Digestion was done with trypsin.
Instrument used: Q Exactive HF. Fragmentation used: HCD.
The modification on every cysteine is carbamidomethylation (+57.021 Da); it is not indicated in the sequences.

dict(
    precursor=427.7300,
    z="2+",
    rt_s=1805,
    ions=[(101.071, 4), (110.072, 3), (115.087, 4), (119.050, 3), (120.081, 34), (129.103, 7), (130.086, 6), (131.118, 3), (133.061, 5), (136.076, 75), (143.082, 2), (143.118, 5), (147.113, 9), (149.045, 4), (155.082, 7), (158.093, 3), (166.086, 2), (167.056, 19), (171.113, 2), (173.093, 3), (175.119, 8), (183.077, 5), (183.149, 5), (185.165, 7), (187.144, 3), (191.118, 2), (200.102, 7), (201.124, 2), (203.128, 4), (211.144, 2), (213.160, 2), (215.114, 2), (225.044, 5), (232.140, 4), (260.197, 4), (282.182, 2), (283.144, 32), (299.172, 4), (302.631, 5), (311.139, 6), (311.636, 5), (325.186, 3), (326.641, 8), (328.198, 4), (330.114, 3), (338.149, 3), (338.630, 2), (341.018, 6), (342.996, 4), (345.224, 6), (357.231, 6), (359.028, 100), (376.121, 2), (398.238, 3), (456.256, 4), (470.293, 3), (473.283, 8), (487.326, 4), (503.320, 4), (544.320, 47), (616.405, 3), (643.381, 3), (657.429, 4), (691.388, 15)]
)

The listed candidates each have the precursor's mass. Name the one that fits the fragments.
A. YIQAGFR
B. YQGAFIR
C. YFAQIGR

Best fit: C
Matched ions (b and y): 2 for A, 2 for B and 7 for C.

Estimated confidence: near certain, 99%
Peak annotations:
- 175.119: y1 +R
- 232.140: y2 +G
- 345.224: y3 +I
- 473.283: y4 +Q
- 544.320: y5 +A
- 691.388: y6 +F
- 311.139: b2 +YF
- 158.093: y1-NH3
- 215.114: y2-NH3
- 328.198: y3-NH3
- 456.256: y4-NH3
- 283.144: a2
- 143.118: internal IG-CO
- 171.113: internal IG
- 200.102: internal AQ
- 299.172: internal QIG
- 101.071: Imm-Q
- 120.081: Imm-F
- 136.076: Imm-Y